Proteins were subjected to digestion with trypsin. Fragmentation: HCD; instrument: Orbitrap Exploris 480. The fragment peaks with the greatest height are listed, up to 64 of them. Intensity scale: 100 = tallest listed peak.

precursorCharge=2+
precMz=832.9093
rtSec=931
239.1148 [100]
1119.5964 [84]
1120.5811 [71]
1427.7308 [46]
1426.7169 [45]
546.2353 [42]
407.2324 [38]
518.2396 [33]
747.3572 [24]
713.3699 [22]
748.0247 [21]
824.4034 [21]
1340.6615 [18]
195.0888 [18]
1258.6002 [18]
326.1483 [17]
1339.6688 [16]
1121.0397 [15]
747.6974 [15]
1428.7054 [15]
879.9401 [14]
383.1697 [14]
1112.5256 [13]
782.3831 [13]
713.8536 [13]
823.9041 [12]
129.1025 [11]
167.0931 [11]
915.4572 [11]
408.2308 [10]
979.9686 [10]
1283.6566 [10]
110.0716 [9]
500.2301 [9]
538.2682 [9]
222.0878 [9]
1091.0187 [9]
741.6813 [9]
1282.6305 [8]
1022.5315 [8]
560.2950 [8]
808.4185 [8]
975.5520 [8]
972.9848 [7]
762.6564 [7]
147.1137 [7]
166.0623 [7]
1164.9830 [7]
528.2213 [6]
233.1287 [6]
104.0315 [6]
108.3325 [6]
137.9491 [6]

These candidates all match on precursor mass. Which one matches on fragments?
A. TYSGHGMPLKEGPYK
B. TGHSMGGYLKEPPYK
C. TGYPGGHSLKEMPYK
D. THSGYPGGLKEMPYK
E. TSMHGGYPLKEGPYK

Result: D, THSGYPGGLKEMPYK.

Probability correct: 99%
Peaks accounted for: 147.1137 is y1; 407.2324 is y3; 538.2682 is y4; 1022.5315 is y9; 1119.5964 is y10; 560.2950 is y10^2; 1282.6305 is y11; 1339.6688 is y12; 1426.7169 is y13; 713.8536 is y13^2; 782.3831 is y14^2; 239.1148 is b2; 326.1483 is b3; 383.1697 is b4; 546.2353 is b5; 1258.6002 is b12; 129.1025 is y1-18; 528.2213 is b5-18; 518.2396 is a5; 823.9041 is precursor-18^2; 824.4034 is precursor-17^2; 110.0716 is Imm-H; 1340.6615 is y12 M+1; 1427.7308 is y13 M+1